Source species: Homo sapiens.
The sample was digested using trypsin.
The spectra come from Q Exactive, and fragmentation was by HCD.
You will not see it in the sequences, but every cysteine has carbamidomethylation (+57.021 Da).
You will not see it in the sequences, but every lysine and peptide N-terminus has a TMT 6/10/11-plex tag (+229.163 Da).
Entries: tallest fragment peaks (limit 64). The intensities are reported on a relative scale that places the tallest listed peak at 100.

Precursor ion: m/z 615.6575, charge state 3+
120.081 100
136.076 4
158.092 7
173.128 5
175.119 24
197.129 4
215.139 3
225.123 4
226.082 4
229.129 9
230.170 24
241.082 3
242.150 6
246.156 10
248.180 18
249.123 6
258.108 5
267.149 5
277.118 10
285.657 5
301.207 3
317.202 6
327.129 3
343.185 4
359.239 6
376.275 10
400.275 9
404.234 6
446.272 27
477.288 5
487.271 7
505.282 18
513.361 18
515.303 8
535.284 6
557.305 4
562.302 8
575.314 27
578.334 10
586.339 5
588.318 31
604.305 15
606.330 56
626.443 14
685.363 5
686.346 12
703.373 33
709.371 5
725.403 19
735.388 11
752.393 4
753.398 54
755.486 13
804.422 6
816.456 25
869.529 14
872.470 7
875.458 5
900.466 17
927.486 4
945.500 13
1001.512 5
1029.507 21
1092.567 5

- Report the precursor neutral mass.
  1843.951 Da, the result of (m/z minus 1.00728) times 3.

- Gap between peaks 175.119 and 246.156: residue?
  Measured gap 71.037 versus residue mass 71.037: a match to alanine (A).

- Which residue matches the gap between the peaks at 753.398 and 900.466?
  The peaks are 147.068 apart, matching phenylalanine (F) with residue mass 147.068.

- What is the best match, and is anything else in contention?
  1) SSTTFFELQESIAR (very high)

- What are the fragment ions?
  175.12 is y1, 246.16 is y2, 359.24 is y3, 446.27 is y4, 575.31 is y5, 703.37 is y6, 816.46 is y7, 945.50 is y8, 1092.57 is y9, 317.20 is b1, 404.23 is b2, 505.28 is b3, 606.33 is b4, 753.40 is b5, 900.47 is b6, 1029.51 is b7, 158.09 is y1-NH3, 229.13 is y2-NH3, 557.31 is y5-H2O, 685.36 is y6-H2O, 686.35 is y6-NH3, 343.19 is y6-H2O^2, 927.49 is y8-H2O, 487.27 is b3-H2O, 588.32 is b4-H2O, 735.39 is b5-H2O, 477.29 is a3, 578.33 is a4, 725.40 is a5, 872.47 is a6, 1001.51 is a7, 242.15 is int(LQ), 249.12 is int(TF), 258.11 is int(QE), 277.12 is int(FE), 120.08 is imm F, 230.17 is tag ion

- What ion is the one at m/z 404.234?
  At m/z 404.234 the ion is b2, which denotes the first 2 residues (SS), charge 1+.